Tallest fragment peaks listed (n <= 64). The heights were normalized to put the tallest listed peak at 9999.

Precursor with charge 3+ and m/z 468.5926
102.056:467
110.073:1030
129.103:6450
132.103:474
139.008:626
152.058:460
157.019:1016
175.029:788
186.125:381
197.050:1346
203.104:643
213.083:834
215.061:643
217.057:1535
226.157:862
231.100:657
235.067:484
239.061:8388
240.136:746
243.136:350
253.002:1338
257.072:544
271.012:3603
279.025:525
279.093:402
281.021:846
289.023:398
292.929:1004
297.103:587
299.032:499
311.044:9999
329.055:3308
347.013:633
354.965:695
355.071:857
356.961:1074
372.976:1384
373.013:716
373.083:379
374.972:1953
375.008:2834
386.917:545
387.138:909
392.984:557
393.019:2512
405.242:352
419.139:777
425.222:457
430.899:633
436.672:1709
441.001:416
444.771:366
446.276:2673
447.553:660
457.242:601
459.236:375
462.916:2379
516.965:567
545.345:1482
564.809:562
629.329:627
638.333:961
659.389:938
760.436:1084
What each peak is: y1 = 132.103, y4 = 446.276, y5 = 545.345, y6 = 659.389, y7 = 760.436, y8(2+) = 444.771, y11(2+) = 638.333, y3-H2O(2+) = 186.125, y10-H2O(2+) = 564.809, y11-H2O(2+) = 629.329, b2-H2O = 240.136, precursor-NH3(3+) = 462.916, Imm-E = 102.056
Top hit: KEEEKTNVGRTL
Probability: 99%
Runners-up: none in contention
Modified residues: none
Formula: C58H102N18O22
Mass error: +10.2 ppm
Intensity explained: 16%
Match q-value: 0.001
Source protein: Remodeling and spacing factor 1 (RSF1, Q96T23)
Location: 764-775
Organism: Homo sapiens
Measured neutral mass: 1402.756 Da
Order not shown by the fragments: G9-T11

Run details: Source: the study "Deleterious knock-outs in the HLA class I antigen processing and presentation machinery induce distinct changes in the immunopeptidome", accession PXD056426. Taxon: Homo sapiens. Sample conditions: strain: HAP1; material: cultured cells; extract: HLA class I immunopeptides (W6/32 immunoprecipitation). No protease was added before measurement. The peptide ions were fragmented by HCD; the mass spectrometer was Q Exactive HF.